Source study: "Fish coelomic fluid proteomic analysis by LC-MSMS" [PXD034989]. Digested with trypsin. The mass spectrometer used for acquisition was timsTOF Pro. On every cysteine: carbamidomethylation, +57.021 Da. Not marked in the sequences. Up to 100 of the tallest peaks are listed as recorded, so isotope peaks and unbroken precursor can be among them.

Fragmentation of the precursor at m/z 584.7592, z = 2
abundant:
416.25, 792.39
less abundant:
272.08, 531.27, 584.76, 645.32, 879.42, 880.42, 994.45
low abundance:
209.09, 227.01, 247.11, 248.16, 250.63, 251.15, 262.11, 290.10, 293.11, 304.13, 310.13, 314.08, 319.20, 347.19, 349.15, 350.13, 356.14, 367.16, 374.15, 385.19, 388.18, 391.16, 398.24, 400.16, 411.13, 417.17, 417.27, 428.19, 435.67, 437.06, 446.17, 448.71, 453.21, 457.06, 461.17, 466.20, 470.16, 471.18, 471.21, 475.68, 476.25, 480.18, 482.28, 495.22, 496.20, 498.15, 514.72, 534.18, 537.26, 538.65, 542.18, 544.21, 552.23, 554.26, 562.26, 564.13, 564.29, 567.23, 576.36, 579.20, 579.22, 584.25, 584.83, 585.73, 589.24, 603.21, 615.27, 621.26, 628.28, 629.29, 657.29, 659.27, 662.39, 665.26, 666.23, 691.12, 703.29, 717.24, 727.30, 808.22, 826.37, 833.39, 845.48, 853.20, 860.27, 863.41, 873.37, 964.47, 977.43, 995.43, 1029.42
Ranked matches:
#1 SSDSFNDPATK: 0.99
Modified residues: none
Formula: C48H73N13O21
Theoretical neutral mass: 1167.5044 Da
Mass error: -0.5 ppm
Cleavages seen: 8 of 10
Observed mass: 1167.504 Da
Order not shown by the fragments: T10-K11
Marked peaks: 248.16: y2; 272.08: b3-H2O; 290.10: b3; 319.20: y3; 388.18: y7-NH3++; 398.24: y4-H2O; 416.25: y4; 531.27: y5; 584.76: prec++; 628.28: y6-NH3; 645.32: y6; 792.39: y7; 879.42: y8; 880.42: y8 iso1; 994.45: y9